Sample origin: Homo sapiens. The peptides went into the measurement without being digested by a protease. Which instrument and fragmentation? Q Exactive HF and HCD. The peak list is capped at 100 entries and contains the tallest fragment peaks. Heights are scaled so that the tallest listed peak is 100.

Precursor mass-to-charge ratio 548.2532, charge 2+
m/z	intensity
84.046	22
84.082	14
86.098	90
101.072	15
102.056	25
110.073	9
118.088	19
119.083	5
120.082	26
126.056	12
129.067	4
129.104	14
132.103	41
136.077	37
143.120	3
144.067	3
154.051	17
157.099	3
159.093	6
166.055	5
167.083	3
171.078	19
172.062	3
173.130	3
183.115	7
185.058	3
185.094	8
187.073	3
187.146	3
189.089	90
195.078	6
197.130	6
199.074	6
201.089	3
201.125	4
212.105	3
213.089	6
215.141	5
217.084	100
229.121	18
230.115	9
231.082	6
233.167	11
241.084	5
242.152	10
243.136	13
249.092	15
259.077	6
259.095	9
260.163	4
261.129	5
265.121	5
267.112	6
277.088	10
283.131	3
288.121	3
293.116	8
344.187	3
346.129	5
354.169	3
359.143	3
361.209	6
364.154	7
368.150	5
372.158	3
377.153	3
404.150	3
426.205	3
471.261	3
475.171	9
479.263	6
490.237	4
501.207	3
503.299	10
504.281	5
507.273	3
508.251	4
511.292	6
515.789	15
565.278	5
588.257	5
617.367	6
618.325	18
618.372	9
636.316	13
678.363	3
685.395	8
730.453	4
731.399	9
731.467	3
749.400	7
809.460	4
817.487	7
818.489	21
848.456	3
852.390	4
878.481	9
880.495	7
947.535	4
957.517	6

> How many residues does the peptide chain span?
9 residues long.

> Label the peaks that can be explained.
imm(E-H2O) at 84.05, imm(L/I) at 86.10, imm(Q) at 101.07, imm(E) at 102.06, y1 at 132.10, a2 at 189.09, b2-H2O at 199.07, b2 at 217.08, y2-H2O at 242.15, y2-NH3 at 243.14, y2 at 260.16, y3-NH3 at 344.19, b3 at 346.13, M(+15.99)TQ-H2O internal at 359.14, y3 at 361.21, M(+15.99)TQ internal at 377.15, b4 at 475.17, y4-H2O at 490.24, y4 at 508.25, b5 at 588.26

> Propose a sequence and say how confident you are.
SEEEIM(+15.99)TQL (99%)

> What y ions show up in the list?
y1, y2, y3 and y4.

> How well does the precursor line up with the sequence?
Referenced to the computed m/z of 548.2474, the error is +10.7 ppm.